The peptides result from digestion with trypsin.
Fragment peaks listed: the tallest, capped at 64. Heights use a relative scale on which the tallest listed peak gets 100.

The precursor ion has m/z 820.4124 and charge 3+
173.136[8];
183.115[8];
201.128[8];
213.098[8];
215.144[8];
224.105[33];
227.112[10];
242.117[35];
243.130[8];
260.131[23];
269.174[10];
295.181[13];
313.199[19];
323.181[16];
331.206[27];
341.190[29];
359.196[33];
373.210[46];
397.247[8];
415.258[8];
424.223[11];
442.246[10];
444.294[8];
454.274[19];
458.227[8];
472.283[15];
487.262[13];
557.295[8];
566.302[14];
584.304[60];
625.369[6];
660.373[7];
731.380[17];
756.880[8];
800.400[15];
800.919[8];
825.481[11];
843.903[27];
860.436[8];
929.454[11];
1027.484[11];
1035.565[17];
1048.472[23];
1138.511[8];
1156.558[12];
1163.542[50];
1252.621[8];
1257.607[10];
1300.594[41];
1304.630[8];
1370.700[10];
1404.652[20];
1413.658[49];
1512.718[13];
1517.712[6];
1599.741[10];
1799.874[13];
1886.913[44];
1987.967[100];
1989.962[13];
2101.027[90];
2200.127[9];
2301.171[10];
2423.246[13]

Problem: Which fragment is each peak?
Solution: 373.210 = y3, 584.304 = y5, 731.380 = y6, 1163.542 = y10, 1300.594 = y11, 1413.658 = y12, 1512.718 = y13, 756.880 = y13^2, 1599.741 = y14, 843.903 = y15^2, 1799.874 = y16, 1886.913 = y17, 1987.967 = y18, 2101.027 = y19, 2200.127 = y20, 2301.171 = y21, 359.196 = b4, 472.283 = b5, 800.400 = b16^2, 566.302 = y5-H2O, 242.117 = b3-H2O, 454.274 = b5-H2O, 929.454 = b18-H2O^2, 415.258 = internal TTVI

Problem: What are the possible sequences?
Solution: GTTVITSLSSVLHDSTEFPNPEK
Assignment confidence: 0.99